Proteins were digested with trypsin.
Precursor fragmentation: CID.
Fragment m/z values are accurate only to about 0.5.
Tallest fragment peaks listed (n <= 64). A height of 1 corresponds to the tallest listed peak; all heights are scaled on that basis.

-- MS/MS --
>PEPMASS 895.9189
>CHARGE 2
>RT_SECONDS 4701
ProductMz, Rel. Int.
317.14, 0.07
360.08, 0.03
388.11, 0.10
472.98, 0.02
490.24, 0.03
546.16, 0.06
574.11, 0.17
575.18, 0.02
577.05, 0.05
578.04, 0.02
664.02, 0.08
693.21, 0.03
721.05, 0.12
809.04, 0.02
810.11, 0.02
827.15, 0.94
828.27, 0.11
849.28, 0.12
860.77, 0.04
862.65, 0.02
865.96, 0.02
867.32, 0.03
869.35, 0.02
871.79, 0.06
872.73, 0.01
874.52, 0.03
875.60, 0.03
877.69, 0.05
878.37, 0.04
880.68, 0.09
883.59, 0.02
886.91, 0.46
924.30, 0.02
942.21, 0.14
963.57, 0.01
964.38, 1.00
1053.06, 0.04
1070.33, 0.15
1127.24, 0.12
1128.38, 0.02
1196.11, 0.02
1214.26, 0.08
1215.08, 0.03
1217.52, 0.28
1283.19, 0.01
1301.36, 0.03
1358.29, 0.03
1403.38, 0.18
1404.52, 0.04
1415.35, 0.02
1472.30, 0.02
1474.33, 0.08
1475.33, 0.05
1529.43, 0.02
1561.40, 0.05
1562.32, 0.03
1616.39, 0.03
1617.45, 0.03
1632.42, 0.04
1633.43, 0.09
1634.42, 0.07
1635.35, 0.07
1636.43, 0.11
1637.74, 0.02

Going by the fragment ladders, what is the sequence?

The precursor has m/z 895.9189 and charge 2+, which gives a neutral mass of 1789.823 Da.

y series | from C-terminus | start H2O + H+ (19.018):
y ion 490.24: +471.22 = a gap that could be K(+229.16) + N
y ion 577.05: +86.81 = S
y ion 664.02: +86.97 = S
y ion 827.15: +163.13 = Y
y ion 942.21: +115.06 = D
y ion 1070.33: +128.12 = Q
y ion 1217.52: +147.19 = F
y ion 1403.38: +185.86 = W
y ion 1474.33: +70.95 = A
Last y -> MH+ (whole peptide): 316.50 = S with the terminal +229.16

For the b series, read from the N-terminus and start from a proton (1.007):
b1 317.14: +316.13 = S with the terminal +229.16
b2 388.11: +70.97 = A
b3 574.11: +186.00 = W
b4 721.05: +146.94 = F
b5 849.28: +128.23 = Q
b6 964.38: +115.10 = D
b7 1127.24: +162.86 = Y
b8 1214.26: +87.02 = S
b9 1301.36: +87.10 = S
b10 1358.29: +56.93 = G
b ion 1529.43: +171.14 = a gap that could be G + N
b ion 1616.39: +86.96 = S
Gap from the last b ion to MH+ - H2O: 156.43 = R

Sequence with mass gaps: (tmt)-SAWFQDYSSG(171.14 Da)SR.

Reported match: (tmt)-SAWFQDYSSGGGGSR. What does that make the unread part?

GGG weighs 171.064, for the gap of 171.14.
Whole peptide: calculated 1789.822 Da, measured 1789.823.

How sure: 99%
Ions assigned: {"317.14": "b1", "360.08": "a2", "388.11": "b2", "490.24": "y6", "546.16": "a3", "574.11": "b3", "575.18": "b3 13C", "577.05": "y7", "578.04": "y7 13C", "664.02": "y8", "693.21": "a4", "721.05": "b4", "809.04": "y9-H2O", "827.15": "y9", "828.27": "y9 13C", "849.28": "b5", "886.91": "prec-H2O++", "924.30": "y10-H2O", "942.21": "y10", "964.38": "b6", "1070.33": "y11", "1127.24": "b7", "1128.38": "b7 13C", "1214.26": "b8", "1215.08": "b8 13C", "1217.52": "y12", "1301.36": "b9", "1358.29": "b10", "1403.38": "y13", "1404.52": "y13 13C", "1474.33": "y14", "1475.33": "y14 13C", "1529.43": "b13", "1616.39": "b14", "1617.45": "b14 13C"}